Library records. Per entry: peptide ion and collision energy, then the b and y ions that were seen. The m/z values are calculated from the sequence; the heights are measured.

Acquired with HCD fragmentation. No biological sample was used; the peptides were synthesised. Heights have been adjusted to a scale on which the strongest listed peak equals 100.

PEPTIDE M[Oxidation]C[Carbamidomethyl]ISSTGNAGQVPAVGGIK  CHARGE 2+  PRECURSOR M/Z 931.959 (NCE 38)
-----
(147.113, 9) "y(1)",
(260.197, 2) "y(2)",
(308.073, 47) "b(2)",
(317.218, 8) "y(3)",
(374.240, 32) "y(4)",
(421.157, 33) "b(3)",
(473.308, 17) "y(5)",
(508.189, 5) "b(4)",
(544.345, 4) "y(6)",
(595.221, 1) "b(5)",
(641.398, 100) "y(7)",
(740.466, 14) "y(8)",
(925.547, 10) "y(10)",
(996.584, 5) "y(11)",
(1167.648, 5) "y(13)",
(1355.728, 2) "y(15)",
(1442.760, 2) "y(16)"
-----

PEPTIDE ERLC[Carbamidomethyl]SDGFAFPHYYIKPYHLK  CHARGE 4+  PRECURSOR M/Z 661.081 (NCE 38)
-----
(147.113, 29) "y(1)",
(260.197, 18) "y(2)",
(286.151, 16) "b(2)",
(329.190, 10) "y(5) 2+",
(397.256, 29) "y(3)",
(399.235, 9) "b(3)",
(409.677, 3) "b(7) 2+",
(486.935, 6) "y(11) 3+",
(559.266, 22) "b(4)",
(560.319, 5) "y(4)",
(612.842, 5) "y(9) 2+",
(646.298, 14) "b(5)",
(657.372, 91) "y(5)",
(681.372, 37) "y(10) 2+",
(709.320, 10) "b(12) 2+",
(729.898, 40) "y(11) 2+",
(761.325, 53) "b(6)",
(785.467, 17) "y(6)",
(790.851, 5) "b(13) 2+",
(803.432, 9) "y(12) 2+",
(818.346, 100) "b(7)",
(838.951, 6) "y(13) 2+",
(898.551, 14) "y(7)",
(965.415, 32) "b(8)",
(1036.452, 33) "b(9)",
(1061.614, 27) "y(8)",
(1183.520, 12) "b(10)",
(1224.678, 26) "y(9)"
-----

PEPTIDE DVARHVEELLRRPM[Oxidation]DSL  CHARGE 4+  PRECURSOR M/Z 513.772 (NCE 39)
-----
(110.071, 55) "Imm-H",
(132.102, 64) "y(1)",
(215.103, 32) "b(2)",
(219.134, 18) "y(2)",
(286.140, 7) "b(3)",
(290.154, 31) "b(5) 2+",
(339.688, 8) "b(6) 2+",
(404.209, 18) "b(7) 2+",
(442.241, 59) "b(4)",
(468.730, 15) "b(8) 2+",
(492.279, 8) "b(12) 3+",
(502.271, 6) "y(8) 2+",
(537.615, 7) "y(13) 3+",
(558.813, 9) "y(9) 2+",
(579.300, 100) "b(5)",
(589.649, 6) "y(14) 3+",
(611.984, 10) "b(15) 3+",
(613.328, 69) "y(15) 3+",
(623.335, 20) "y(10) 2+",
(646.351, 9) "y(16) 3+",
(687.856, 31) "y(11) 2+",
(737.390, 11) "y(12) 2+"
-----

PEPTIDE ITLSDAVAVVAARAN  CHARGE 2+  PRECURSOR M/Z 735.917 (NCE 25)
-----
(133.061, 2) "y(1)",
(204.098, 5) "y(2)",
(215.139, 17) "b(2)",
(328.223, 2) "b(3)",
(360.199, 13) "y(3)",
(415.255, 7) "b(4)",
(431.236, 22) "y(4)",
(502.273, 44) "y(5)",
(530.282, 9) "b(5)",
(572.309, 1) "y(12) 2+",
(601.342, 68) "y(6)",
(628.852, 4) "y(13) 2+",
(634.372, 8) "b(13) 2+",
(669.891, 6) "b(14) 2+",
(679.375, 1) "y(14) 2+",
(700.410, 57) "y(7)",
(771.447, 100) "y(8)",
(870.516, 41) "y(9)",
(941.553, 15) "y(10)",
(969.562, 5) "b(10)",
(1040.599, 3) "b(11)",
(1056.580, 13) "y(11)",
(1111.636, 1) "b(12)",
(1143.612, 19) "y(12)",
(1256.696, 11) "y(13)",
(1267.737, 3) "b(13)",
(1338.774, 1) "b(14)",
(1357.743, 2) "y(14)"
-----

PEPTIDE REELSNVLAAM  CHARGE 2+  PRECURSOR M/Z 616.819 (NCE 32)
-----
(150.058, 41) "y(1)",
(221.095, 29) "y(2)",
(292.133, 4) "y(3)",
(365.180, 4) "b(6) 2+",
(414.714, 23) "b(7) 2+",
(471.256, 10) "b(8) 2+",
(506.775, 5) "b(9) 2+",
(528.278, 6) "b(4)",
(615.310, 3) "b(5)",
(729.353, 69) "b(6)",
(828.421, 100) "b(7)",
(941.505, 33) "b(8)",
(1012.542, 32) "b(9)",
(1083.579, 11) "b(10)"
-----

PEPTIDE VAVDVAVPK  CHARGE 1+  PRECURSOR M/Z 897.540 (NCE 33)
-----
(147.113, 5) "y(1)",
(171.113, 20) "b(2)",
(244.166, 52) "y(2)",
(270.181, 23) "b(3)",
(343.234, 13) "y(3)",
(385.208, 100) "b(4)",
(414.271, 8) "y(4)",
(484.277, 43) "b(5)",
(513.340, 6) "y(5)",
(555.314, 85) "b(6)",
(628.366, 2) "y(6)",
(654.382, 7) "b(7)",
(727.435, 1) "y(7)"
-----

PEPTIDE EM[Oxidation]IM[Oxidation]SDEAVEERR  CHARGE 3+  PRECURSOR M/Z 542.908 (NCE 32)
-----
(166.114, 5) "y(2) 2+",
(175.119, 8) "y(1)",
(230.635, 5) "y(3) 2+",
(277.085, 11) "b(2)",
(295.156, 1) "y(4) 2+",
(331.220, 9) "y(2)",
(344.690, 2) "y(5) 2+",
(380.209, 11) "y(6) 2+",
(390.169, 1) "b(3)",
(444.730, 31) "y(7) 2+",
(460.263, 4) "y(3)",
(502.244, 14) "y(8) 2+",
(545.760, 100) "y(9) 2+",
(589.305, 2) "y(4)",
(619.278, 83) "y(10) 2+",
(675.820, 66) "y(11) 2+",
(688.374, 1) "y(5)",
(749.337, 1) "y(12) 2+",
(759.411, 2) "y(6)",
(1090.512, 1) "y(9)"
-----

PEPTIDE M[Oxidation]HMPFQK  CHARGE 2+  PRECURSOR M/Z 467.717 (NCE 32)
-----
(147.113, 52) "y(1)",
(275.171, 21) "y(2)",
(285.102, 86) "b(2)",
(394.200, 27) "y(6) 2+",
(416.142, 100) "b(3)",
(422.240, 15) "y(3)",
(513.195, 7) "b(4)",
(519.293, 92) "y(4)",
(650.333, 60) "y(5)",
(660.263, 20) "b(5)",
(787.392, 10) "y(6)"
-----

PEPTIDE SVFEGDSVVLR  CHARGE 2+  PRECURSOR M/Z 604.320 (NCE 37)
-----
(175.119, 32) "y(1)",
(187.108, 26) "b(2)",
(288.203, 10) "y(2)",
(334.176, 5) "b(3)",
(387.271, 11) "y(3)",
(486.340, 5) "y(4)",
(573.372, 48) "y(5)",
(635.267, 1) "b(6)",
(688.399, 11) "y(6)",
(745.420, 100) "y(7)",
(874.463, 51) "y(8)",
(1021.531, 58) "y(9)"
-----

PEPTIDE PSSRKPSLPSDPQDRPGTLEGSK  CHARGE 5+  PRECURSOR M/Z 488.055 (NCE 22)
-----
(147.113, 1) "y(1)",
(185.092, 1) "b(2)",
(234.145, 1) "y(2)",
(267.150, 1) "y(5) 2+",
(291.166, 4) "y(3)",
(317.519, 2) "b(9) 3+",
(346.529, 2) "b(10) 3+",
(384.872, 29) "b(11) 3+",
(417.223, 2) "b(12) 3+",
(420.209, 7) "y(4)",
(427.248, 4) "b(8) 2+",
(428.890, 100) "y(12) 3+",
(459.909, 2) "b(13) 3+",
(467.232, 2) "y(13) 3+",
(472.762, 2) "y(9) 2+",
(519.291, 6) "b(10) 2+",
(530.275, 21) "y(10) 2+",
(566.288, 1) "y(16) 3+",
(576.804, 86) "b(11) 2+",
(594.304, 14) "y(11) 2+",
(595.299, 4) "y(17) 3+",
(601.643, 2) "b(17) 3+",
(634.341, 4) "y(6)",
(635.326, 12) "b(18) 3+",
(642.831, 33) "y(12) 2+",
(673.020, 4) "b(19) 3+",
(700.344, 1) "y(13) 2+",
(853.489, 2) "b(8)"
-----

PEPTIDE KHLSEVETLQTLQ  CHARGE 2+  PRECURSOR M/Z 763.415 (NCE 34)
-----
(147.076, 100) "y(1)",
(260.160, 36) "y(2)",
(266.161, 10) "b(2)",
(361.208, 2) "y(3)",
(379.245, 13) "b(3)",
(462.743, 14) "b(8) 2+",
(466.277, 3) "b(4)",
(489.267, 3) "y(4)",
(519.285, 7) "b(9) 2+",
(583.314, 9) "b(10) 2+",
(595.320, 11) "b(5)",
(633.838, 9) "b(11) 2+",
(690.380, 2) "b(12) 2+",
(694.388, 14) "b(6)",
(823.431, 15) "b(7)",
(924.479, 22) "b(8)",
(1037.563, 24) "b(9)",
(1165.621, 12) "b(10)",
(1266.669, 8) "b(11)",
(1379.753, 2) "b(12)"
-----

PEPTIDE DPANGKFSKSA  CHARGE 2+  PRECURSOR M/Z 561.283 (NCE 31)
-----
(177.087, 27) "y(2)",
(213.087, 38) "b(2)",
(284.124, 32) "b(3)",
(305.182, 10) "y(3)",
(455.243, 13) "y(9) 2+",
(503.769, 100) "y(10) 2+",
(516.759, 10) "b(10) 2+",
(539.282, 13) "y(5)",
(724.399, 22) "y(7)",
(838.442, 43) "y(8)",
(909.479, 15) "y(9)"
-----

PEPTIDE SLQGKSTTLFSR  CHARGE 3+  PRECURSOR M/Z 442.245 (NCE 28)
-----
(175.119, 10) "y(1)",
(201.123, 42) "b(2)",
(205.113, 5) "y(3) 2+",
(261.655, 6) "y(4) 2+",
(262.151, 24) "y(2)",
(312.179, 1) "y(5) 2+",
(329.182, 6) "b(3)",
(386.203, 2) "b(4)",
(402.217, 1) "b(8) 2+",
(409.219, 100) "y(3)",
(470.267, 10) "y(8) 2+",
(498.777, 43) "y(9) 2+",
(514.298, 2) "b(5)",
(522.303, 52) "y(4)",
(532.293, 5) "b(10) 2+",
(562.807, 69) "y(10) 2+",
(601.330, 3) "b(6)",
(619.349, 5) "y(11) 2+",
(623.351, 28) "y(5)",
(702.378, 4) "b(7)",
(724.399, 18) "y(6)",
(803.426, 14) "b(8)",
(811.431, 46) "y(7)",
(916.510, 1) "b(9)",
(939.526, 5) "y(8)",
(996.547, 2) "y(9)"
-----